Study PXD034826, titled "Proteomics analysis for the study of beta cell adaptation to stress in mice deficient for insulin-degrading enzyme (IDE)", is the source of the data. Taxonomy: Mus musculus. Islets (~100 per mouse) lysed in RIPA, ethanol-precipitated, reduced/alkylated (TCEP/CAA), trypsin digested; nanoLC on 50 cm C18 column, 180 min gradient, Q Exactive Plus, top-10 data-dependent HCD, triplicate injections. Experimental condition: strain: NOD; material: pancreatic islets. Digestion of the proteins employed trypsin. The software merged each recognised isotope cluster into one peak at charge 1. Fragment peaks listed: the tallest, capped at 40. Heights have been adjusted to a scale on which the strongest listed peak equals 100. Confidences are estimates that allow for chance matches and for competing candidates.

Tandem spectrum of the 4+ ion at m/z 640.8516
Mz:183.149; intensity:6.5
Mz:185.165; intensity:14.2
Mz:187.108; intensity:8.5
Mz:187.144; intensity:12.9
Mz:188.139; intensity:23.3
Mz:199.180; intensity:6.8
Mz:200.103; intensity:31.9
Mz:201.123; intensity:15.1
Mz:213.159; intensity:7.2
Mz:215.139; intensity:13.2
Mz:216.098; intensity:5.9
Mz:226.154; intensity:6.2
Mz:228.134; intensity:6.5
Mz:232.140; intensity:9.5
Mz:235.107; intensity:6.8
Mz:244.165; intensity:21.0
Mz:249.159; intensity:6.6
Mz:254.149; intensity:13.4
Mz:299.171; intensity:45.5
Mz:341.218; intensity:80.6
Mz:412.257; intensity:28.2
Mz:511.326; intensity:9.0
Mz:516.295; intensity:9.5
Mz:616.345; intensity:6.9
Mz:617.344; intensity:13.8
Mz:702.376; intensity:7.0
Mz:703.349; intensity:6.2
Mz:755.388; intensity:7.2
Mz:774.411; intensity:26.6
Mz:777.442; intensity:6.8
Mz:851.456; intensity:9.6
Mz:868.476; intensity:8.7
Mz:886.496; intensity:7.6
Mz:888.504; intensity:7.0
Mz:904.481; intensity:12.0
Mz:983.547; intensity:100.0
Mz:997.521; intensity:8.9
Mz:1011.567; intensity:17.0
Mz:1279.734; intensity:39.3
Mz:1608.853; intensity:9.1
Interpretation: [+57.0215]-AAVLWELHKPFTIEDIEVAPPK
Chance of being right: 40%
Explained peaks:
y2	244.165
y3	341.218
y5	511.326
y8	868.476
y9	997.521
b2	200.103
b3	299.171
b4	412.257
b15(2+)	904.481
y2-H2O	226.154
y8-NH3	851.456